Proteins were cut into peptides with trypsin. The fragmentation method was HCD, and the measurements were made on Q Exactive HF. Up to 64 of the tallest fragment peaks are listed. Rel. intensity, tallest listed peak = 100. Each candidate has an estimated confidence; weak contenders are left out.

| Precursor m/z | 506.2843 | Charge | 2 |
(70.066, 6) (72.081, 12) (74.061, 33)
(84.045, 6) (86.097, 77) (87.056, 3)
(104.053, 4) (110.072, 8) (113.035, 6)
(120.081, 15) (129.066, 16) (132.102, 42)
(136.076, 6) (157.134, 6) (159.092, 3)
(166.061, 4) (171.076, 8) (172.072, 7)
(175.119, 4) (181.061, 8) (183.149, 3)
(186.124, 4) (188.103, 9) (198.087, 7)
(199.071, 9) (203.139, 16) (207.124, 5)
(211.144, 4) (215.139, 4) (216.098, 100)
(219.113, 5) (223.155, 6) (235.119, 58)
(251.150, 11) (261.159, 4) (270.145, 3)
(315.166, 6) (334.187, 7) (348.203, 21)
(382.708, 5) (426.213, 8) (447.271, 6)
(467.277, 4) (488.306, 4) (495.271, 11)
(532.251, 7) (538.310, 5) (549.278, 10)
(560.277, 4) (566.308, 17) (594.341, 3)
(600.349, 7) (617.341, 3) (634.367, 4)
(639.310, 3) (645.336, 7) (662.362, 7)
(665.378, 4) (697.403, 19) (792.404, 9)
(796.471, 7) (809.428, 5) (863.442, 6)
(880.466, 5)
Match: TNVPHIFAI (very strong, 99%)
Molecular formula: C48H74N12O12
Calculated monoisotopic mass: 1010.5549 Da
Share of listed intensity explained: 81%
Peptide ends: one end was not made by the enzyme
Peak identities: y1 at 132.102; y2 at 203.139; y5 at 600.349; y6 at 697.403; y7 at 796.471; b2 at 216.098; b3 at 315.166; b5 at 549.278; b6 at 662.362; b7 at 809.428; b8 at 880.466; b2-H2O at 198.087; b2-NH3 at 199.071; b5-NH3 at 532.251; b6-NH3 at 645.336; b7-NH3 at 792.404; b8-NH3 at 863.442; a1 at 74.061; a2 at 188.103; a6 at 634.367; int PH-CO at 207.124; int FA at 219.113; int HI-CO at 223.155; int PH at 235.119; int HI at 251.150; int IF at 261.159; int VPH at 334.187; int PHI at 348.203; int VPHI at 447.271; int PHIF at 495.271; int PHIFA at 566.308; P immonium at 70.066; V immonium at 72.081; L/I immonium at 86.097; N immonium at 87.056; H immonium at 110.072; F immonium at 120.081